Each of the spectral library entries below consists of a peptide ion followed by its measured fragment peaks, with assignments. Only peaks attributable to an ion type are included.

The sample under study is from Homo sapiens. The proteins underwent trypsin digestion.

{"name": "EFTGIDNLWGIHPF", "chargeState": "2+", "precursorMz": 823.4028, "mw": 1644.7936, "peakList": {"249.12": [0.23, "a2"],"263.14": [0.12, "y2"],"357.19": [0.18, "internal LWG"],"360.15": [0.20, "b3-H2O"],"382.19": [0.15, "y3-H2O"],"400.20": [0.40, "y3"],"417.18": [0.39, "b4-H2O"],"570.30": [0.66, "y5"],"683.81": [0.13, "b12-NH3++"],"685.35": [0.18, "y12++"],"756.38": [0.99, "y6"],"814.89": [0.14, "precursor-NH3++"],"869.46": [0.43, "y7"],"872.41": [0.21, "b8-H2O"],"873.41": [0.24, "b8-NH3"],"983.52": [0.24, "y8"],"1098.54": [1.00, "y9"],"1211.63": [0.13, "y10"],"1268.65": [0.29, "y11"],"1498.74": [0.20, "y13-H2O"]}}
Estimated probability: 0.99

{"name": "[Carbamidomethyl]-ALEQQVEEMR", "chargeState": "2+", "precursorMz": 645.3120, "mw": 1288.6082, "peakList": {"214.15": [0.06, "a2"],"368.16": [0.06, "internal EQQ-H2O"],"371.19": [0.10, "b3"],"386.17": [0.06, "internal EQQ"],"435.20": [0.18, "y3"],"460.22": [0.07, "y7++"],"499.25": [0.11, "b4"],"564.25": [0.43, "y4"],"663.31": [0.43, "y5"],"726.38": [0.14, "b6"],"791.37": [0.36, "y6"],"902.41": [0.08, "y7-NH3"],"919.43": [0.48, "y7"],"1031.46": [0.09, "y8-NH3"],"1048.47": [1.00, "y8"],"1161.55": [0.08, "y9"]}}
Estimated probability: 0.85